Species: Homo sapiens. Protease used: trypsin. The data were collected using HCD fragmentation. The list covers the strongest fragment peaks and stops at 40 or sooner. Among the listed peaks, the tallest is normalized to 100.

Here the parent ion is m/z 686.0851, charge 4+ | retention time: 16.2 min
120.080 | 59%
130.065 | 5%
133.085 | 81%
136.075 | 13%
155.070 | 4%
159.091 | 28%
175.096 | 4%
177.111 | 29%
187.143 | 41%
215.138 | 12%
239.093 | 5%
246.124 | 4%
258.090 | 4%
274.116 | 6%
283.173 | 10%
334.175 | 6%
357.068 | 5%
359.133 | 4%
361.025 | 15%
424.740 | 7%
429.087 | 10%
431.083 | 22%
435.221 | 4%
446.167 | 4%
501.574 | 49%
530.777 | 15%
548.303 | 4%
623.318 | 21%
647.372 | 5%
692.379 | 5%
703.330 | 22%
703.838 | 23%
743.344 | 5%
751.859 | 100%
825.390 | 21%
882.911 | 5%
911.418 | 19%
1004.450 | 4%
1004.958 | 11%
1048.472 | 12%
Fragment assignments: 120.080 is immonium F, 136.075 is immonium Y, 159.091 is immonium W, 187.143 is a2, 215.138 is b2, 246.124 is int(SW-28), 258.090 is int(PC(cam)), 274.116 is int(SW), 334.175 is int(LYG), 359.133 is int(WGD), 424.740 is y7^2, 435.221 is b4, 446.167 is int(SWGD), 501.574 is y13^3, 530.777 is y9^2, 548.303 is b5, 623.318 is y11^2, 647.372 is b6, 703.330 is y12^2, 743.344 is y13-17^2, 751.859 is y13^2, 825.390 is y14^2, 882.911 is y15^2, 911.418 is y16^2, 1004.450 is y17^2
Best hit: TLYGIVSWGDFPC(cam)GQPDRPGVYTR - 99%
Mods: carbamidomethylation on C13
Formula: C124H181N33O36S
Monoisotopic mass: 2740.3068 Da
Precursor mass error: +1.6 ppm
Explained intensity: 66%
Source protein: Kallikrein-13 (KLK13, Q9UKR3)
Location: 227-250
Organism: Homo sapiens
Measured neutral mass: 2740.311 Da